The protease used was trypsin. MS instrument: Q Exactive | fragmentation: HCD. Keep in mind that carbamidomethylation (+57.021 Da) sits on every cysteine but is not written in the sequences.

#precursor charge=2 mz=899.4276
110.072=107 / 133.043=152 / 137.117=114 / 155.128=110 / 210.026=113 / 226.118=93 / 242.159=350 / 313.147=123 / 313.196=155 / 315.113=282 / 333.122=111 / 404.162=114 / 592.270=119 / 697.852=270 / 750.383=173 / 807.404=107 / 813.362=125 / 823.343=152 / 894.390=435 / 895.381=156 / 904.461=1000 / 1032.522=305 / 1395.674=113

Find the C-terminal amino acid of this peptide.
Residue: lysine (K).

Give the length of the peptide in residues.
19 residues long.

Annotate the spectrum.
155.128,y1
242.159,y2
313.196,y3
750.383,y8
807.404,y9
904.461,y10
1032.522,y12
697.852,y15(2+)
333.122,b3
404.162,b4
823.343,b8
894.390,b9
137.117,y1-H2O
315.113,b3-H2O
813.362,b18-H2O(2+)
226.118,int. PQ
110.072,imm. H
133.043,imm. C(cam)

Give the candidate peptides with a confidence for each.
#1 ATCAPQHGAPGPGPADASK[Label:13C(6)15N(2)] (99%)

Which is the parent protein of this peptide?
Filamin-A (FLNA, P21333, Homo sapiens), residues 2541 to 2559.

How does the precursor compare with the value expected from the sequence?
The expected m/z is 899.4250, making the error +2.8 ppm.

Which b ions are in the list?
b3, b4, b8 and b9.